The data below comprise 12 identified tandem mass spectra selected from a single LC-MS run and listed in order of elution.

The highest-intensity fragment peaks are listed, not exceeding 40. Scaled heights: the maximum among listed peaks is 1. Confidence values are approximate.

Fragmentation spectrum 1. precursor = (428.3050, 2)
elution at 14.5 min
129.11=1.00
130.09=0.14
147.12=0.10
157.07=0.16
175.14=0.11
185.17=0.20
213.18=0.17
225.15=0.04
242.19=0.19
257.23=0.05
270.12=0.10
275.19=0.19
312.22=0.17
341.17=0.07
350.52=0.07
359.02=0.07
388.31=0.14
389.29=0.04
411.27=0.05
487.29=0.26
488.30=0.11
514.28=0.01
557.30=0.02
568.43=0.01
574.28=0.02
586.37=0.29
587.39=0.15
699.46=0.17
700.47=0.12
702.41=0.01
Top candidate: GVIVVLKK
Conf.: 0.99
Modifications: none
Mass error: +0.1 ppm
Explained intensity: 70%
Taxon: Xenopus laevis
Order not fixed by the main ion series: G1-V2
Peak assignments:
129.11=1.00 = a2
130.09=0.14 = ?
147.12=0.10 = y1
157.07=0.16 = b2
175.14=0.11 = ?
185.17=0.20 = ?
213.18=0.17 = ?
225.15=0.04 = ?
242.19=0.19 = a3
257.23=0.05 = y2-18
270.12=0.10 = b3
275.19=0.19 = y2
312.22=0.17 = ?
341.17=0.07 = a4
350.52=0.07 = y6^2+
359.02=0.07 = ?
388.31=0.14 = y3
389.29=0.04 = y3 isotope
411.27=0.05 = ?
487.29=0.26 = y4
488.30=0.11 = y4 isotope
514.28=0.01 = ?
557.30=0.02 = ?
568.43=0.01 = y5-18
574.28=0.02 = ?
586.37=0.29 = y5
587.39=0.15 = ?
699.46=0.17 = y6
700.47=0.12 = ?
702.41=0.01 = ?

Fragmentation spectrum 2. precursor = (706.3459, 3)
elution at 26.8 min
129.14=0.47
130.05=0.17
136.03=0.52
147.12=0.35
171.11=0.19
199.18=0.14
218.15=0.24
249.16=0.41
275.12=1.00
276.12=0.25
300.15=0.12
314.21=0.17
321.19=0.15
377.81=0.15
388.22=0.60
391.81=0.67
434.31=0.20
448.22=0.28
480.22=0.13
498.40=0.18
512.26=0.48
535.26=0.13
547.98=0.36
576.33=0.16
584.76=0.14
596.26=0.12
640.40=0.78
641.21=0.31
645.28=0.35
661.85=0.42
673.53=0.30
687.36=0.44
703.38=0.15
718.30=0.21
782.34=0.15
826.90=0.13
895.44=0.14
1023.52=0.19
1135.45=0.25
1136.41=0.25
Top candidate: SEDYKEITQKLSFPM(ox)ER
Conf.: 0.90
Modifications: oxidation on M15
Mass error: +0.6 ppm
Explained intensity: 30%
Order not fixed by the main ion series: S1-D3, Y4-T8, S12-R17
Peak assignments:
129.14=0.47 = ?
130.05=0.17 = ?
136.03=0.52 = imm(Y)
147.12=0.35 = ?
171.11=0.19 = ?
199.18=0.14 = b2-18
218.15=0.24 = ?
249.16=0.41 = ?
275.12=1.00 = ?
276.12=0.25 = ?
300.15=0.12 = ?
314.21=0.17 = b3-18
321.19=0.15 = ?
377.81=0.15 = ?
388.22=0.60 = ?
391.81=0.67 = y6^2+
434.31=0.20 = y3-17
448.22=0.28 = y7^2+
480.22=0.13 = ?
498.40=0.18 = ?
512.26=0.48 = y8^2+
535.26=0.13 = ?
547.98=0.36 = b9^2+
576.33=0.16 = y9^2+
584.76=0.14 = ?
596.26=0.12 = y14^3+
640.40=0.78 = ?
641.21=0.31 = ?
645.28=0.35 = ?
661.85=0.42 = ?
673.53=0.30 = ?
687.36=0.44 = ?
703.38=0.15 = ?
718.30=0.21 = ?
782.34=0.15 = y6
826.90=0.13 = ?
895.44=0.14 = y7
1023.52=0.19 = y8
1135.45=0.25 = ?
1136.41=0.25 = ?

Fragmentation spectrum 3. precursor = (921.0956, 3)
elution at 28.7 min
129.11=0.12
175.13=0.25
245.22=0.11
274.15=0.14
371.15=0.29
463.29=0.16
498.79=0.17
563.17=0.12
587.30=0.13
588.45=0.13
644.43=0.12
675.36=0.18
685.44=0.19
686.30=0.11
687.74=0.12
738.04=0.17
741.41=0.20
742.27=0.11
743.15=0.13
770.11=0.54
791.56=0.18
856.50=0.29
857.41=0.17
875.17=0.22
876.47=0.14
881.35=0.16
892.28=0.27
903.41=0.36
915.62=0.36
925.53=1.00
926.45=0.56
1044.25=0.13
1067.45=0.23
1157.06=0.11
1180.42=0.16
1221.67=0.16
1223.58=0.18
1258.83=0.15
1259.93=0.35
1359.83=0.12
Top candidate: SKDESQSETSTPSENSAAPSPQIEVR
Conf.: 0.90
Modifications: none
Mass error: -1.3 ppm
Explained intensity: 50%
Order not fixed by the main ion series: K2-Q6, S7-T11, S13-S16, P19-S20, Q22-E24
Peak assignments:
129.11=0.12 = ?
175.13=0.25 = y1
245.22=0.11 = ?
274.15=0.14 = y2
371.15=0.29 = y6^2+
463.29=0.16 = y8^2+
498.79=0.17 = y9^2+
563.17=0.12 = ?
587.30=0.13 = ?
588.45=0.13 = ?
644.43=0.12 = y5
675.36=0.18 = b6
685.44=0.19 = ?
686.30=0.11 = ?
687.74=0.12 = ?
738.04=0.17 = ?
741.41=0.20 = y6
742.27=0.11 = y6 isotope
743.15=0.13 = y14^2+
770.11=0.54 = ?
791.56=0.18 = y15^2+
856.50=0.29 = ?
857.41=0.17 = ?
875.17=0.22 = ?
876.47=0.14 = y17-18^2+
881.35=0.16 = ?
892.28=0.27 = y25^3+
903.41=0.36 = ?
915.62=0.36 = ?
925.53=1.00 = y8
926.45=0.56 = y8 isotope
1044.25=0.13 = y20^2+
1067.45=0.23 = y10
1157.06=0.11 = ?
1180.42=0.16 = b11
1221.67=0.16 = ?
1223.58=0.18 = ?
1258.83=0.15 = ?
1259.93=0.35 = ?
1359.83=0.12 = ?

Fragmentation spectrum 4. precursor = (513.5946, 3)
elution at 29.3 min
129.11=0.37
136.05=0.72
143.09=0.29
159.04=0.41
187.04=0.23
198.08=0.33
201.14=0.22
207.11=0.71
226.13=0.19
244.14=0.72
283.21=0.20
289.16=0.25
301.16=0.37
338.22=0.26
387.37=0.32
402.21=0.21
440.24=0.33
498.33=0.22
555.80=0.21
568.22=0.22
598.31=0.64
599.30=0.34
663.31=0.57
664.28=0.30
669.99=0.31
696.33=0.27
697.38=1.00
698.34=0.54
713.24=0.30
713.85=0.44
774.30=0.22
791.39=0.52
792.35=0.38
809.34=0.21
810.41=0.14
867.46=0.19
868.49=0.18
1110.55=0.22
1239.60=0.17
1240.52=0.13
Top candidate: ISVEDGEIKTEYR
Conf.: 0.99
Modifications: none
Mass error: -0.3 ppm
Explained intensity: 29%
Order not fixed by the main ion series: T10-E11, Y12-R13
Peak assignments:
129.11=0.37 = ?
136.05=0.72 = imm(Y)
143.09=0.29 = ?
159.04=0.41 = ?
187.04=0.23 = ?
198.08=0.33 = ?
201.14=0.22 = b2
207.11=0.71 = ?
226.13=0.19 = ?
244.14=0.72 = ?
283.21=0.20 = ?
289.16=0.25 = ?
301.16=0.37 = b6^2+
338.22=0.26 = y2
387.37=0.32 = ?
402.21=0.21 = ?
440.24=0.33 = ?
498.33=0.22 = y8^2+
555.80=0.21 = y9^2+
568.22=0.22 = y4
598.31=0.64 = ?
599.30=0.34 = ?
663.31=0.57 = ?
664.28=0.30 = ?
669.99=0.31 = y11^2+
696.33=0.27 = y5
697.38=1.00 = ?
698.34=0.54 = ?
713.24=0.30 = y12^2+
713.85=0.44 = ?
774.30=0.22 = ?
791.39=0.52 = ?
792.35=0.38 = ?
809.34=0.21 = y6
810.41=0.14 = y6 isotope
867.46=0.19 = ?
868.49=0.18 = ?
1110.55=0.22 = y9
1239.60=0.17 = y10
1240.52=0.13 = y10 isotope

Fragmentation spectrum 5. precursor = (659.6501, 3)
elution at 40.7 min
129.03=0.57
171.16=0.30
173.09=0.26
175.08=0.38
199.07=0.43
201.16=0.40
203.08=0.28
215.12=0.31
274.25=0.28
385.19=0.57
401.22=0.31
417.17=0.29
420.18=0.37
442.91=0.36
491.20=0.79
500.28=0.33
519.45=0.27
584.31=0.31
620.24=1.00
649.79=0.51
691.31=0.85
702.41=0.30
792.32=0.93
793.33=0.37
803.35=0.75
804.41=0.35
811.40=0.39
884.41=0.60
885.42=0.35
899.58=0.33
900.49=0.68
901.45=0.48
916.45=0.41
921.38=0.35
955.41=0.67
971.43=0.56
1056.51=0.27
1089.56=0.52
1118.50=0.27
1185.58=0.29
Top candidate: LQRELEDATETAEAMNR
Conf.: 0.99
Modifications: none
Mass error: +0.8 ppm
Explained intensity: 45%
Taxon: Xenopus laevis
Order not fixed by the main ion series: L1-E6, M15-N16
Peak assignments:
129.03=0.57 = ?
171.16=0.30 = ?
173.09=0.26 = ?
175.08=0.38 = y1
199.07=0.43 = ?
201.16=0.40 = ?
203.08=0.28 = ?
215.12=0.31 = ?
274.25=0.28 = ?
385.19=0.57 = b6^2+
401.22=0.31 = ?
417.17=0.29 = ?
420.18=0.37 = y3
442.91=0.36 = b7^2+
491.20=0.79 = y4
500.28=0.33 = ?
519.45=0.27 = ?
584.31=0.31 = ?
620.24=1.00 = y5
649.79=0.51 = ?
691.31=0.85 = y6
702.41=0.30 = ?
792.32=0.93 = y7
793.33=0.37 = y7 isotope
803.35=0.75 = ?
804.41=0.35 = ?
811.40=0.39 = ?
884.41=0.60 = b7
885.42=0.35 = b7 isotope
899.58=0.33 = ?
900.49=0.68 = ?
901.45=0.48 = ?
916.45=0.41 = ?
921.38=0.35 = y8
955.41=0.67 = b8
971.43=0.56 = ?
1056.51=0.27 = b9
1089.56=0.52 = ?
1118.50=0.27 = ?
1185.58=0.29 = b10

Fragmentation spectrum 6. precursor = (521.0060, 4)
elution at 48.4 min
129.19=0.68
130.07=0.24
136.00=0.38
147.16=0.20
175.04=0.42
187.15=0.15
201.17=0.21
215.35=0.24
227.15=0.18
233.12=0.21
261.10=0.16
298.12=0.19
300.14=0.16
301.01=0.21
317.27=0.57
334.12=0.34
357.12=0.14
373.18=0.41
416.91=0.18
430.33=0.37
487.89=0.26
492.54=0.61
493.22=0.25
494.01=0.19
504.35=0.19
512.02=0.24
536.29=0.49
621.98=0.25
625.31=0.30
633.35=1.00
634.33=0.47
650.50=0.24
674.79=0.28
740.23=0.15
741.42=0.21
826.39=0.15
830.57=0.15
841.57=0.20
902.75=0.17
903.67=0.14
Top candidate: EKDKDPEAQFEMPYVVR
Conf.: 0.90
Modifications: none
Mass error: +0.6 ppm
Explained intensity: 37%
Order not fixed by the main ion series: E1-P6, E7-M12, Y14-V16
Peak assignments:
129.19=0.68 = ?
130.07=0.24 = ?
136.00=0.38 = imm(Y)
147.16=0.20 = ?
175.04=0.42 = y1
187.15=0.15 = b3^2+ or y3^2+
201.17=0.21 = ?
215.35=0.24 = ?
227.15=0.18 = ?
233.12=0.21 = ?
261.10=0.16 = ?
298.12=0.19 = ?
300.14=0.16 = ?
301.01=0.21 = ?
317.27=0.57 = y5^2+
334.12=0.34 = ?
357.12=0.14 = b6^2+
373.18=0.41 = y3 or b3
416.91=0.18 = ?
430.33=0.37 = ?
487.89=0.26 = ?
492.54=0.61 = ?
493.22=0.25 = ?
494.01=0.19 = ?
504.35=0.19 = ?
512.02=0.24 = ?
536.29=0.49 = y4
621.98=0.25 = ?
625.31=0.30 = ?
633.35=1.00 = y5
634.33=0.47 = y5 isotope
650.50=0.24 = b11-18^2+
674.79=0.28 = ?
740.23=0.15 = ?
741.42=0.21 = ?
826.39=0.15 = ?
830.57=0.15 = ?
841.57=0.20 = ?
902.75=0.17 = ?
903.67=0.14 = ?

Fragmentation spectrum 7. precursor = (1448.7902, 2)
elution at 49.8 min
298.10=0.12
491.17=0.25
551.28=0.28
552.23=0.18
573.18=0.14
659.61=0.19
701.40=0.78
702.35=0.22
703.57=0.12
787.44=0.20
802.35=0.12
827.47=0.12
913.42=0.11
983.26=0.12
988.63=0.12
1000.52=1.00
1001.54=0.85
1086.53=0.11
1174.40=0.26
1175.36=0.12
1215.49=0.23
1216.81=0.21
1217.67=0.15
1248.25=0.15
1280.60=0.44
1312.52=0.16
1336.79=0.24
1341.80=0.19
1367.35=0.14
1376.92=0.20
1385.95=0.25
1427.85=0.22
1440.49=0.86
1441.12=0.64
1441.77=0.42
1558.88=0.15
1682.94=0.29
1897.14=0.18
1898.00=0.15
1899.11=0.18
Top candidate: KPLPDHVSIVEPKDEIVPTTPISEQK
Conf.: 0.90
Modifications: none
Mass error: +2.2 ppm
Explained intensity: 42%
Order not fixed by the main ion series: K1-D5, H6-V7, S8-V10, E15-V17, P18-T19, P21-I22, S23-K26
Peak assignments:
298.10=0.12 = ?
491.17=0.25 = y4
551.28=0.28 = b5
552.23=0.18 = ?
573.18=0.14 = ?
659.61=0.19 = ?
701.40=0.78 = y6
702.35=0.22 = y6 isotope
703.57=0.12 = ?
787.44=0.20 = b7
802.35=0.12 = y7
827.47=0.12 = ?
913.42=0.11 = ?
983.26=0.12 = ?
988.63=0.12 = ?
1000.52=1.00 = y9
1001.54=0.85 = ?
1086.53=0.11 = b10
1174.40=0.26 = ?
1175.36=0.12 = ?
1215.49=0.23 = b11
1216.81=0.21 = ?
1217.67=0.15 = ?
1248.25=0.15 = ?
1280.60=0.44 = ?
1312.52=0.16 = b12
1336.79=0.24 = ?
1341.80=0.19 = y12
1367.35=0.14 = ?
1376.92=0.20 = ?
1385.95=0.25 = ?
1427.85=0.22 = ?
1440.49=0.86 = ?
1441.12=0.64 = b13
1441.77=0.42 = ?
1558.88=0.15 = ?
1682.94=0.29 = ?
1897.14=0.18 = b17
1898.00=0.15 = b17 isotope
1899.11=0.18 = ?

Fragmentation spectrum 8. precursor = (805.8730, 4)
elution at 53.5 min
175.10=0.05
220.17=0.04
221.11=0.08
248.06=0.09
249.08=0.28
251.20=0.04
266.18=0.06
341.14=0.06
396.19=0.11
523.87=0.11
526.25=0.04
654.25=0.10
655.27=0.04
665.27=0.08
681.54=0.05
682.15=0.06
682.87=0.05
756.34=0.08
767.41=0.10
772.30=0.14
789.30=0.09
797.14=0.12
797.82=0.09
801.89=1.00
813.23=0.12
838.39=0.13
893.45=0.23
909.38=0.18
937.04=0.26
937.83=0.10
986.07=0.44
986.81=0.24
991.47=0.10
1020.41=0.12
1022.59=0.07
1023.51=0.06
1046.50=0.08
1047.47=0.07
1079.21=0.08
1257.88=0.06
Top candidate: QHFMTFDSDRSGTVEGHELHAALGAMGYR
Conf.: 0.90
Modifications: none
Mass error: +0.4 ppm
Explained intensity: 46%
Order not fixed by the main ion series: Q1-H2, F3-D7, S8-L19, G24-A25, M26-Y28
Peak assignments:
175.10=0.05 = y1
220.17=0.04 = ?
221.11=0.08 = ?
248.06=0.09 = b2-18
249.08=0.28 = b2-17
251.20=0.04 = ?
266.18=0.06 = b2
341.14=0.06 = ?
396.19=0.11 = b3-17
523.87=0.11 = y10^2+
526.25=0.04 = y4
654.25=0.10 = y6
655.27=0.04 = y6 isotope
665.27=0.08 = ?
681.54=0.05 = ?
682.15=0.06 = ?
682.87=0.05 = ?
756.34=0.08 = ?
767.41=0.10 = y7
772.30=0.14 = y22^3+
789.30=0.09 = ?
797.14=0.12 = ?
797.82=0.09 = y15-17^2+ or y15-18^2+
801.89=1.00 = ?
813.23=0.12 = ?
838.39=0.13 = y8
893.45=0.23 = ?
909.38=0.18 = y9
937.04=0.26 = y26^3+ or b26-18^3+
937.83=0.10 = ?
986.07=0.44 = y27^3+
986.81=0.24 = ?
991.47=0.10 = ?
1020.41=0.12 = ?
1022.59=0.07 = b18-18^2+
1023.51=0.06 = ?
1046.50=0.08 = y10
1047.47=0.07 = ?
1079.21=0.08 = b19-18^2+
1257.88=0.06 = ?

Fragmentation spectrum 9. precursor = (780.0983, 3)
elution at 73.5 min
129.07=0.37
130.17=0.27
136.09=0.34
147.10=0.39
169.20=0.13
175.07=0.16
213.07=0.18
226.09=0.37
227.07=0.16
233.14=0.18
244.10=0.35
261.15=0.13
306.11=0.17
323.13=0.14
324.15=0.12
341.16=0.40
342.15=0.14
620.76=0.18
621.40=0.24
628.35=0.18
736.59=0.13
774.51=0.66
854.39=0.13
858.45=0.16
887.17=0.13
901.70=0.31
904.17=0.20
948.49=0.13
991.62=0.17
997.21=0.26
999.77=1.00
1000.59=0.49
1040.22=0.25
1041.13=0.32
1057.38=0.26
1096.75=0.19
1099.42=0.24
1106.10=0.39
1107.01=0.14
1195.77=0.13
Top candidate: KPDPVSFVLDTPREVINGNIK
Conf.: 0.90
Modifications: none
Mass error: +1.6 ppm
Explained intensity: 45%
Taxon: Xenopus laevis
Order not fixed by the main ion series: K1-P2, P4-V5, F7-D10, T11-N19
Peak assignments:
129.07=0.37 = y1-18
130.17=0.27 = ?
136.09=0.34 = ?
147.10=0.39 = y1
169.20=0.13 = ?
175.07=0.16 = ?
213.07=0.18 = ?
226.09=0.37 = b2
227.07=0.16 = ?
233.14=0.18 = ?
244.10=0.35 = ?
261.15=0.13 = ?
306.11=0.17 = ?
323.13=0.14 = b3-18
324.15=0.12 = ?
341.16=0.40 = b3
342.15=0.14 = ?
620.76=0.18 = y11^2+
621.40=0.24 = ?
628.35=0.18 = ?
736.59=0.13 = ?
774.51=0.66 = p-18^3+
854.39=0.13 = ?
858.45=0.16 = y15^2+
887.17=0.13 = ?
901.70=0.31 = y16^2+
904.17=0.20 = ?
948.49=0.13 = ?
991.62=0.17 = ?
997.21=0.26 = ?
999.77=1.00 = y18^2+
1000.59=0.49 = ?
1040.22=0.25 = b19^2+
1041.13=0.32 = ?
1057.38=0.26 = y19^2+
1096.75=0.19 = b20^2+ or y20-18^2+
1099.42=0.24 = ?
1106.10=0.39 = ?
1107.01=0.14 = ?
1195.77=0.13 = ?

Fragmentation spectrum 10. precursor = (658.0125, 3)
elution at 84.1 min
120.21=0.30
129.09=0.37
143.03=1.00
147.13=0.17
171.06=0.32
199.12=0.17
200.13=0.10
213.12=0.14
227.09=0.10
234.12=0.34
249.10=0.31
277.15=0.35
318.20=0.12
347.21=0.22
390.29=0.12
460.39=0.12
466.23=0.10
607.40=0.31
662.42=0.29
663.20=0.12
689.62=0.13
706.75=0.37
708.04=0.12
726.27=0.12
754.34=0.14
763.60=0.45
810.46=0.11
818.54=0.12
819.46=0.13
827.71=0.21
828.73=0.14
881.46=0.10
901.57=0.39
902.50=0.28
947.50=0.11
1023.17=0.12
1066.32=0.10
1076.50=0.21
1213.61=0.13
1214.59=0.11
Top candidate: GIFELAQHEEMINILSK
Conf.: 0.99
Modifications: none
Mass error: +1.1 ppm
Explained intensity: 67%
Order not fixed by the main ion series: G1-I2, A6-Q7, M11-N13
Peak assignments:
120.21=0.30 = imm(F)
129.09=0.37 = y1-18
143.03=1.00 = a2
147.13=0.17 = y1
171.06=0.32 = b2
199.12=0.17 = ?
200.13=0.10 = ?
213.12=0.14 = ?
227.09=0.10 = ?
234.12=0.34 = y2
249.10=0.31 = ?
277.15=0.35 = ?
318.20=0.12 = b3
347.21=0.22 = y3
390.29=0.12 = ?
460.39=0.12 = y4
466.23=0.10 = ?
607.40=0.31 = y10^2+
662.42=0.29 = y11-18^2+
663.20=0.12 = ?
689.62=0.13 = ?
706.75=0.37 = y12^2+
708.04=0.12 = ?
726.27=0.12 = ?
754.34=0.14 = y13-18^2+
763.60=0.45 = y13^2+
810.46=0.11 = ?
818.54=0.12 = y7
819.46=0.13 = ?
827.71=0.21 = y14^2+
828.73=0.14 = ?
881.46=0.10 = ?
901.57=0.39 = y15^2+
902.50=0.28 = ?
947.50=0.11 = y8
1023.17=0.12 = ?
1066.32=0.10 = ?
1076.50=0.21 = y9
1213.61=0.13 = y10
1214.59=0.11 = y10 isotope

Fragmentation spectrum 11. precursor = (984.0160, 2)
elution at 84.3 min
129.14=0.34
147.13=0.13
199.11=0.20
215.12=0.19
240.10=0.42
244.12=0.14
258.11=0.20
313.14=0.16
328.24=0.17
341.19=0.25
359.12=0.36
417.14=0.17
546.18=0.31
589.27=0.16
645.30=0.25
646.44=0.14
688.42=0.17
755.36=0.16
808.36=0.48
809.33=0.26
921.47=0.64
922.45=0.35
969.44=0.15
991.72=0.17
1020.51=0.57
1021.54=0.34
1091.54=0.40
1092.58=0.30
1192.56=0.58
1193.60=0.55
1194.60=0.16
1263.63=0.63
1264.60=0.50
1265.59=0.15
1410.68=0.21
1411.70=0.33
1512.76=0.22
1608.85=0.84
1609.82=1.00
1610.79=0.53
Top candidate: GSLTPTFATAVLYVQNER
Conf.: 0.99
Modifications: none
Mass error: +0.7 ppm
Explained intensity: 71%
Order not fixed by the main ion series: G1-L3, P5-T6, Q15-R18
Peak assignments:
129.14=0.34 = ?
147.13=0.13 = ?
199.11=0.20 = ?
215.12=0.19 = ?
240.10=0.42 = b3-18
244.12=0.14 = ?
258.11=0.20 = b3
313.14=0.16 = ?
328.24=0.17 = ?
341.19=0.25 = b4-18
359.12=0.36 = b4
417.14=0.17 = ?
546.18=0.31 = y4
589.27=0.16 = ?
645.30=0.25 = y5
646.44=0.14 = ?
688.42=0.17 = ?
755.36=0.16 = ?
808.36=0.48 = y6
809.33=0.26 = y6 isotope
921.47=0.64 = y7
922.45=0.35 = y7 isotope
969.44=0.15 = ?
991.72=0.17 = ?
1020.51=0.57 = y8
1021.54=0.34 = y8 isotope
1091.54=0.40 = y9
1092.58=0.30 = y9 isotope
1192.56=0.58 = y10
1193.60=0.55 = y10 isotope
1194.60=0.16 = ?
1263.63=0.63 = y11
1264.60=0.50 = y11 isotope
1265.59=0.15 = ?
1410.68=0.21 = y12
1411.70=0.33 = ?
1512.76=0.22 = ?
1608.85=0.84 = y14
1609.82=1.00 = y14 isotope
1610.79=0.53 = ?

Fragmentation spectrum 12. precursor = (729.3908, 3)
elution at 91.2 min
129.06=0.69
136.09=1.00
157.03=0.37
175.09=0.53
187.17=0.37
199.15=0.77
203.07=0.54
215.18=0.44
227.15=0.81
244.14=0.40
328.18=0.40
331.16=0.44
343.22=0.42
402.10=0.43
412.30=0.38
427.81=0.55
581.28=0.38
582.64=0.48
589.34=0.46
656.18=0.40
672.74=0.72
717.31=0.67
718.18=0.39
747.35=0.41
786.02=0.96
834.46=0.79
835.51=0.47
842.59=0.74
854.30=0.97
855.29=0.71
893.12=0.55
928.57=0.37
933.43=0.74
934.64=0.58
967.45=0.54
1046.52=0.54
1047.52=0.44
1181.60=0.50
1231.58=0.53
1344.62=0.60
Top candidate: SDQATLLLYTLLHQNSNVR
Conf.: 0.99
Modifications: none
Mass error: +0.7 ppm
Explained intensity: 50%
Order not fixed by the main ion series: S1-D2, T10-L11, N15-V18
Peak assignments:
129.06=0.69 = ?
136.09=1.00 = imm(Y)
157.03=0.37 = y1-18
175.09=0.53 = y1
187.17=0.37 = ?
199.15=0.77 = ?
203.07=0.54 = b2
215.18=0.44 = ?
227.15=0.81 = ?
244.14=0.40 = ?
328.18=0.40 = ?
331.16=0.44 = b3
343.22=0.42 = ?
402.10=0.43 = b4
412.30=0.38 = ?
427.81=0.55 = y7^2+
581.28=0.38 = ?
582.64=0.48 = ?
589.34=0.46 = y5
656.18=0.40 = ?
672.74=0.72 = y11^2+
717.31=0.67 = y6
718.18=0.39 = y6 isotope
747.35=0.41 = ?
786.02=0.96 = y13^2+
834.46=0.79 = ?
835.51=0.47 = ?
842.59=0.74 = y14^2+
854.30=0.97 = y7
855.29=0.71 = ?
893.12=0.55 = y15^2+
928.57=0.37 = y16^2+
933.43=0.74 = ?
934.64=0.58 = ?
967.45=0.54 = y8
1046.52=0.54 = ?
1047.52=0.44 = ?
1181.60=0.50 = y10
1231.58=0.53 = ?
1344.62=0.60 = y11

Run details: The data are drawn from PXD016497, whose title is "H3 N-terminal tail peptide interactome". Species of origin: Xenopus laevis. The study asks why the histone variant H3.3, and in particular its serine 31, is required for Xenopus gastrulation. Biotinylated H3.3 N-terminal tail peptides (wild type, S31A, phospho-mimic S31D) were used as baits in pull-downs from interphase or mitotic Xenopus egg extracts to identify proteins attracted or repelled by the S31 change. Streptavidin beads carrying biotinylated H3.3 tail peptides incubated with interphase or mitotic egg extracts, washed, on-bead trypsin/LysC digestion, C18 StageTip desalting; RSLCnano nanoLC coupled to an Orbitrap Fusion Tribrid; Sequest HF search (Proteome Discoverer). Recorded for this sample: material: egg extract; extract: biotinylated H3.3 N-terminal tail peptide pull-down, streptavidin beads. Protein cleavage by trypsin. Acquired with HCD fragmentation. Fragments were measured at unit resolution, so match them within 0.5 m/z.